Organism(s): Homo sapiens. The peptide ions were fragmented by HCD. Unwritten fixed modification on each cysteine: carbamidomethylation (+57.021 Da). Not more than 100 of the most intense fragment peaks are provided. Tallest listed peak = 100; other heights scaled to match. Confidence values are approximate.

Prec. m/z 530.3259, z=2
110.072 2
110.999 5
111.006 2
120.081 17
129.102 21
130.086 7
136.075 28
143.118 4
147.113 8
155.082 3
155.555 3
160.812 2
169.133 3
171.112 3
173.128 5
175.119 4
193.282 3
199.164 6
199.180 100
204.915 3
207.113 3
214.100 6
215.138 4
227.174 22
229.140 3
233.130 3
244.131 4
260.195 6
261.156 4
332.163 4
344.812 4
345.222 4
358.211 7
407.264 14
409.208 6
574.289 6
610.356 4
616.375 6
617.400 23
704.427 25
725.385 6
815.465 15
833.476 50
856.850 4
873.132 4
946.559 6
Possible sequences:
* IIESPLFLK	0.99
Chemical formula: C52H86N10O13
Precursor mass error: -0.3 ppm
Intensity explained: 68%
Bonds covered: 7 of 8
Protein's organism: Homo sapiens
Observed mass: 1058.637 Da
Residues whose order the peaks leave open: P5-L6
Explained peaks:
120.081 → imm. F
129.102 → y1-18
130.086 → y1-17
147.113 → y1
199.180 → a2
227.174 → b2
260.195 → y2
358.211 → int(PLF)
407.264 → y3
617.400 → y5
704.427 → y6
815.465 → y7-18
833.476 → y7
946.559 → y8